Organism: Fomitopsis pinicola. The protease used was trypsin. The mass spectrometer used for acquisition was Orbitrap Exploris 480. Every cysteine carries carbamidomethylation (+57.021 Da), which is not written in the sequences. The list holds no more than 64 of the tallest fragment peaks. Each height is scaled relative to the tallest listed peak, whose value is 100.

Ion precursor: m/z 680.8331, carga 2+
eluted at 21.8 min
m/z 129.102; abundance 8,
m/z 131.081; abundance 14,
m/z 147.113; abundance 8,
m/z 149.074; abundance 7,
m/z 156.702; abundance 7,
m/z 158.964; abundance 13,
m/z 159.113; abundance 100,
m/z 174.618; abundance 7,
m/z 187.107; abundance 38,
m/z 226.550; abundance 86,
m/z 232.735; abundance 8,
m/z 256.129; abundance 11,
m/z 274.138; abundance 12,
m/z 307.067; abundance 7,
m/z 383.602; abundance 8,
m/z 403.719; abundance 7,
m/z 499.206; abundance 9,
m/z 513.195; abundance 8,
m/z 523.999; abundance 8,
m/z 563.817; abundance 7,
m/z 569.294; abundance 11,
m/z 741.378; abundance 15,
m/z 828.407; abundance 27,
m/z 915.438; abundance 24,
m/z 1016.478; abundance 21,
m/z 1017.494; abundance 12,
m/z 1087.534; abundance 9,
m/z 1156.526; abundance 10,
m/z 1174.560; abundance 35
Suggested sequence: SVSATSSTASTFSK (99%)
Mods: none | Monoisotopic mass: 1359.6518 Da | Mass error: -0.1 ppm | Explained intensity: 60% | Protein match: BAR-domain-containing protein (FOMPIDRAFT_1026541, S8F3B6) | Protein positions: 300-313 | Residues whose order the peaks leave open: S1-V2, T8-A9, S10-S13
Peaks accounted for:
147.113: y1
569.294: y5
741.378: y7
828.407: y8
915.438: y9
1016.478: y10
1087.534: y11
1174.560: y12
187.107: b2
274.138: b3
129.102: y1-H2O
256.129: b3-H2O
159.113: a2